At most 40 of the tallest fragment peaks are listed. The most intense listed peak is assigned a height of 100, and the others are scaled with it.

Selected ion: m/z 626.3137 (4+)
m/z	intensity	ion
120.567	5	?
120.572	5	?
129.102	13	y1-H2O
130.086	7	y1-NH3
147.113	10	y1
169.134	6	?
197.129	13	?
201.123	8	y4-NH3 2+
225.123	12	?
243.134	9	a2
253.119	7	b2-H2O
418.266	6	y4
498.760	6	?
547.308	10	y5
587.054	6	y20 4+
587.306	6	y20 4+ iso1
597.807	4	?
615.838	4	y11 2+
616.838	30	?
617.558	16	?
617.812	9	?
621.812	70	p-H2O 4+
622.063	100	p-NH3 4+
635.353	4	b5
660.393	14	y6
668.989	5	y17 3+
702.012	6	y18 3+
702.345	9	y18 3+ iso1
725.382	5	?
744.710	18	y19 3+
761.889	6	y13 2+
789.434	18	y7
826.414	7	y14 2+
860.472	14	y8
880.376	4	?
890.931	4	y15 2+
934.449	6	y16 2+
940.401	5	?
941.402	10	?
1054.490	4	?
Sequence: [+42.0106]-DLKVHSEEYEKNQAEIEATVK - likely, 70%; else DLK[+42.0106]VHSEEYEKNQAEIEATVK - unlikely, 5%
Too few site-determining ions to place the modification firmly.

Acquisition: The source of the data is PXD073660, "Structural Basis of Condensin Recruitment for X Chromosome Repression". Taxon: Caenorhabditis elegans. Sample conditions: treatment: BS3 cross-linking; dose: 0.5 mM BS3; extract: in-gel trypsin digest of cross-linked bands. Peptides were generated by digestion with trypsin. Instrument: Orbitrap Ascend.